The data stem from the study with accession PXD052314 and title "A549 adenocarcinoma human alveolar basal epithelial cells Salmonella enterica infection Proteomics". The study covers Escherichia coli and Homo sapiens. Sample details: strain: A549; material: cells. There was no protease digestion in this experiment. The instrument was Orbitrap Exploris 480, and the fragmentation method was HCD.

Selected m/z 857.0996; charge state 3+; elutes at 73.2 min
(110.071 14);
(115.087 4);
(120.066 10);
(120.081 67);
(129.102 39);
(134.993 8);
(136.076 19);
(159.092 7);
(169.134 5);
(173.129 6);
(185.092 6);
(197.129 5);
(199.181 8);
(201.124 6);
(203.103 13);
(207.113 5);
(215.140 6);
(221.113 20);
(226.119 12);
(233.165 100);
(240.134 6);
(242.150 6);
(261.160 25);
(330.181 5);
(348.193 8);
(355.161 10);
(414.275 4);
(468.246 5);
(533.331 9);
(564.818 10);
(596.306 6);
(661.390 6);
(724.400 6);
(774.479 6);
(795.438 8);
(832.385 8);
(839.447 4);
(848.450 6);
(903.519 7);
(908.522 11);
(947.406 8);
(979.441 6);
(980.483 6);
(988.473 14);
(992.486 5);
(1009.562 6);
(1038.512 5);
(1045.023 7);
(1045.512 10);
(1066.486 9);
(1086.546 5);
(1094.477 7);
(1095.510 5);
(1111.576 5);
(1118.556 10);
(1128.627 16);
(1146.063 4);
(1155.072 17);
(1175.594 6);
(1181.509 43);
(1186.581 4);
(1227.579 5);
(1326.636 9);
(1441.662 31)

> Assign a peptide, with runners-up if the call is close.
FISFDTDRSGTVDPQELQKALTT
Assignment confidence: 0.99

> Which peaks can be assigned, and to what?
y1 at 120.07, imm. F at 120.08, int. IS-CO at 173.13, int. LT-H2O at 197.13, int. IS at 201.12, y2-H2O at 203.10, int. LT at 215.14, y2 at 221.11, int. PQ at 226.12, a2 at 233.17, int. LQ at 242.15, b2 at 261.16, b3-H2O at 330.18, b3 at 348.19, int. PQE at 355.16, int. KALT at 414.28, int. PQEL at 468.25, y5 at 533.33, y10^2+ at 564.82, int. PQELQ at 596.31, y6 at 661.39, int. PQELQK at 724.40, y7 at 774.48, y8 at 903.52, b20^2+ at 1118.56, y10 at 1128.63, y21-H2O^2+ at 1146.06, y21^2+ at 1155.07, b12 at 1326.64, b13 at 1441.66

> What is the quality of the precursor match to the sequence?
The mass error is +2.4 ppm, as the calculated m/z is 857.0975.

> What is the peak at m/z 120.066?
The ion observed at m/z 120.066 is y1. It represents the last residue (T), charge 1+.

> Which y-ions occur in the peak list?
y1, y2, y5, y6, y7, y8, y10 and y21.

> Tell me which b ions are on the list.
b2, b3, b12, b13 and b20.